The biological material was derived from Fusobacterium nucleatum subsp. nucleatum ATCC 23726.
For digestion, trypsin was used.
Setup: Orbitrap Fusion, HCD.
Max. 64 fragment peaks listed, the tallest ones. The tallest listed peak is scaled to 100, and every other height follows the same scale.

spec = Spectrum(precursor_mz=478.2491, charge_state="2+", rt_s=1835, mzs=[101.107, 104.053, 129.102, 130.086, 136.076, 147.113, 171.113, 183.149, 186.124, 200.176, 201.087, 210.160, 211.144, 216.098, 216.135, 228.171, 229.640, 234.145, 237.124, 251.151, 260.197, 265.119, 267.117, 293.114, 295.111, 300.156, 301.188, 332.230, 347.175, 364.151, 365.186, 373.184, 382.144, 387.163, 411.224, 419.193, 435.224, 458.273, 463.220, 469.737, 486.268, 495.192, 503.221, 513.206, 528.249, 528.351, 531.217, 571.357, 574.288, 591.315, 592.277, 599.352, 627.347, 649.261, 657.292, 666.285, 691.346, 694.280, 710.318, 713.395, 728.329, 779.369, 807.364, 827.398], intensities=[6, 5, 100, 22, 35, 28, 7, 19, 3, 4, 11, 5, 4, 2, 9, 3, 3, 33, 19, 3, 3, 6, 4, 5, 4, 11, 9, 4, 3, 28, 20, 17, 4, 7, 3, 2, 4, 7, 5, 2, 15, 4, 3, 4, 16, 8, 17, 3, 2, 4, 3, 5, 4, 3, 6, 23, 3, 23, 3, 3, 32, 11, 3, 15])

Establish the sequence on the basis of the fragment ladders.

Precursor at m/z 478.2491 and 2+, hence neutral mass 954.484 Da.

y ladder, read from the C-terminal end, beginning with water plus a proton (19.018):
y1 147.113: +128.095 = K
y2 234.145: +87.032 = S
y3 365.186: +131.041 = M
y4 528.249: +163.063 = Y
y5 657.292: +129.043 = E
y6 728.329: +71.037 = A
y7 827.398: +99.069 = V
Step from the final y ion to the whole peptide (MH+): 128.09 = K

Here is the b series, read from the N-terminus and starting from a proton (1.007):
b2 228.171: +227.164 = a gap (could be K + V, in either order)
b(n) 591.315: +363.144 = an unread stretch
Subtract the last b ion from the whole peptide (MH+, less water): 346.17 = an unread stretch

Match: KVAEYMSK, calculated mass 954.484 Da.

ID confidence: secure
Peak assignments:
- 101.107: a1
- 104.053: Imm-M
- 129.102: y1-18
- 130.086: y1-17
- 136.076: Imm-Y
- 147.113: y1
- 200.176: a2
- 210.160: b2-18
- 211.144: b2-17
- 216.135: y2-18
- 228.171: b2
- 234.145: y2
- 300.156: int(VAE)
- 347.175: y3-18
- 364.151: int(AEY)
- 365.186: y3
- 382.144: int(YMS)
- 411.224: b4-17
- 463.220: int(VAEY)
- 469.737: prec-17^2
- 495.192: int(AEYM)
- 528.249: y4
- 574.288: b5-17
- 591.315: b5
- 657.292: y5
- 710.318: y6-18
- 728.329: y6
- 827.398: y7